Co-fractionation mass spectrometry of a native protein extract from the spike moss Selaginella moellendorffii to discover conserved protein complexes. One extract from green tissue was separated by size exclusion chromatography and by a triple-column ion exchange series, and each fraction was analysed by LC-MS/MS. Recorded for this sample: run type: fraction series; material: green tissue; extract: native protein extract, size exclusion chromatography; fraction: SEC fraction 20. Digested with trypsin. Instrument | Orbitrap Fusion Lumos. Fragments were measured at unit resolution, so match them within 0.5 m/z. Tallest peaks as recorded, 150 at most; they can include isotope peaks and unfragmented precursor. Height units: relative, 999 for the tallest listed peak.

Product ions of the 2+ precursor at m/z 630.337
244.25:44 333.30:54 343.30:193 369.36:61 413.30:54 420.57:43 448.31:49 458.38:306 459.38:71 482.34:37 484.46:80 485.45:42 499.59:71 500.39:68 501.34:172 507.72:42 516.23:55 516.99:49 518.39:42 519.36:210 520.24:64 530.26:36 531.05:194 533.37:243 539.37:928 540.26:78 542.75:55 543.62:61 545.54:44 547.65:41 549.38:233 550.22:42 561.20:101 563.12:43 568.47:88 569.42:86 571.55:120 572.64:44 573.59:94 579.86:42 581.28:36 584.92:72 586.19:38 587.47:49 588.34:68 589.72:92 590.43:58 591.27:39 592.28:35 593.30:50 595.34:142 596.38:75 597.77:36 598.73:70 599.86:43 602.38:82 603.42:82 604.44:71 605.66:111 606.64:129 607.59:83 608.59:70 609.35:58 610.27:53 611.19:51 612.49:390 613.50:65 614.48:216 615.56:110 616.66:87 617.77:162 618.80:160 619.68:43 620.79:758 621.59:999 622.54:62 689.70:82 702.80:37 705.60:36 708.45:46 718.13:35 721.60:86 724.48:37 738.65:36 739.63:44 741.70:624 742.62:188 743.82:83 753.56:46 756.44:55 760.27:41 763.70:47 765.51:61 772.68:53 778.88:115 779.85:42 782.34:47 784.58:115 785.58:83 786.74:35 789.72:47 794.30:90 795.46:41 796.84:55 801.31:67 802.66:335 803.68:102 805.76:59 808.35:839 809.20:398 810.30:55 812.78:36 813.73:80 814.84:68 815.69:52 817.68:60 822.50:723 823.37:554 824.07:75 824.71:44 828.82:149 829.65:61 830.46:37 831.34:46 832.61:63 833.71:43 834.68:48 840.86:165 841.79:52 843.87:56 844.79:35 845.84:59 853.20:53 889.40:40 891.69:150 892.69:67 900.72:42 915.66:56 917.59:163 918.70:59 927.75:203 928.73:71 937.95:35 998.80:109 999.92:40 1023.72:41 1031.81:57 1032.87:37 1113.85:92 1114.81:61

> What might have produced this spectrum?
GGM[Oxidation]ASVIGLDPVK (firm)

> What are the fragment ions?
  343.30 y3
  458.38 y4
  571.55 y5
  741.70 y7
  840.86 y8
  927.75 y9
  998.80 y10
  573.59 y11²⁺
  333.30 b4
  519.36 b6
  802.66 b9
  917.59 b10
  1113.85 b12
  244.25 b3-H2O
  501.34 b6-H2O
  614.48 b7-H2O
  784.58 b9-H2O
  621.59 prec-H2O²⁺
  459.38 y4 isotope
  520.24 b6 isotope
  572.64 y5 isotope
  615.56 b7-H2O isotope
  742.62 y7 isotope
  803.68 b9 isotope
  841.79 y8 isotope
  918.70 b10 isotope
  928.73 y9 isotope
  999.92 y10 isotope
  1114.81 b12 isotope

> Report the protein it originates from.
Malonyl-CoA:ACP transacylase (MAT) domain-containing protein (SELMODRAFT_186432, D8T8I9), residues 194 to 206; the same sequence is also encoded elsewhere (other genes: 1).

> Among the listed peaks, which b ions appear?
b4, b6, b9, b10 and b12.